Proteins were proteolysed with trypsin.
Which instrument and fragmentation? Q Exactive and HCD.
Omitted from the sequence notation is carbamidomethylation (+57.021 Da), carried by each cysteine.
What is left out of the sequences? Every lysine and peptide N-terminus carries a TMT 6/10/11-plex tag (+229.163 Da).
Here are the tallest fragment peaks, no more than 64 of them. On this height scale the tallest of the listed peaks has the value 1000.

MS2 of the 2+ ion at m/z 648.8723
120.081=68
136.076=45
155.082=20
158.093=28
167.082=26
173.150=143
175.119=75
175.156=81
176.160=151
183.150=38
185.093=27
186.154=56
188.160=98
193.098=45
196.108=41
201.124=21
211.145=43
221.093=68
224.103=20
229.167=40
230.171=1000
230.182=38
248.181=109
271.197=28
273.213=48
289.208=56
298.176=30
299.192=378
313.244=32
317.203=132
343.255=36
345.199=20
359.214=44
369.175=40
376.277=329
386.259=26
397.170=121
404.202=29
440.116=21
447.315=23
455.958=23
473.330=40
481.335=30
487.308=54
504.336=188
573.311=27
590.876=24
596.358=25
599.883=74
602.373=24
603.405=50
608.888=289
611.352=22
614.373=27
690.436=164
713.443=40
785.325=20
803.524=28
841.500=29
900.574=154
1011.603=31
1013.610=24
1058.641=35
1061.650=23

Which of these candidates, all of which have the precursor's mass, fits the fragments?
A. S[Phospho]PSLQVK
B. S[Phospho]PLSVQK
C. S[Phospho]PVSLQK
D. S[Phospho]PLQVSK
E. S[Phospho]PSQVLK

Option B, S[Phospho]PLSVQK. b and y ions with a match: 5 for A, 7 for B, 5 for C, 5 for D and 4 for E.

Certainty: confident
Peak identities: 376.277 -> y1, 504.336 -> y2, 603.405 -> y3, 690.436 -> y4, 803.524 -> y5, 900.574 -> y6, 397.170 -> b1, 487.308 -> y2-NH3, 596.358 -> b4-H3PO4, 369.175 -> a1, 599.883 -> prec-H3PO4^2, 298.176 -> int. PLS, 230.171 -> whole tag